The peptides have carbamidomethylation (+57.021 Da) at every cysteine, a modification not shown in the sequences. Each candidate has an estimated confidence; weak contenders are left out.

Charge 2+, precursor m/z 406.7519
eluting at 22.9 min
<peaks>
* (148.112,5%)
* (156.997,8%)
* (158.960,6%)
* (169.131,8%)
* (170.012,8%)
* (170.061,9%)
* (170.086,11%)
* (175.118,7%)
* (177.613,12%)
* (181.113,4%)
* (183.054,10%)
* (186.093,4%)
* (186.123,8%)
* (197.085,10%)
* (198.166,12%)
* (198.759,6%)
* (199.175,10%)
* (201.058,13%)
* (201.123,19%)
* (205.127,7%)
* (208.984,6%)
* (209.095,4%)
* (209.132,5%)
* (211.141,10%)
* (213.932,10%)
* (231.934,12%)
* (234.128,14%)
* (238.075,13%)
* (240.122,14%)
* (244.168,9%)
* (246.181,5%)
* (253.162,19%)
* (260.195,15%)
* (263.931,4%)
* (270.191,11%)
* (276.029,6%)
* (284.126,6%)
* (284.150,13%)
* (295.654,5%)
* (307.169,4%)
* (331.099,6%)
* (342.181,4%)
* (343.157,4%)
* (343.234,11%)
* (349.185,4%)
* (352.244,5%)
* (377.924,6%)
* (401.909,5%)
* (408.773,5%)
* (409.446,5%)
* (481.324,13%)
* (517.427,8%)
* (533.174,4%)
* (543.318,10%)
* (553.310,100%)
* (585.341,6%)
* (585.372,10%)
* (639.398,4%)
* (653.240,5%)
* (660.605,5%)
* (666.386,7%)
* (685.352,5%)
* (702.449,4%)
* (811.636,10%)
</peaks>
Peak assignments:
553.310  b5
253.162  b2-NH3
260.195  y2
270.191  b2
543.318  y5
666.386  b6
284.126  internal PAD
Best hit: LRPADIK
Conf.: weak, 40%
Neutral mass: 811.489 Da

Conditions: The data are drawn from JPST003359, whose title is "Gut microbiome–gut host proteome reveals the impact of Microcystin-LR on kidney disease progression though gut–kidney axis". The sample: treatment: no microcystin-LR. The protease here was trypsin.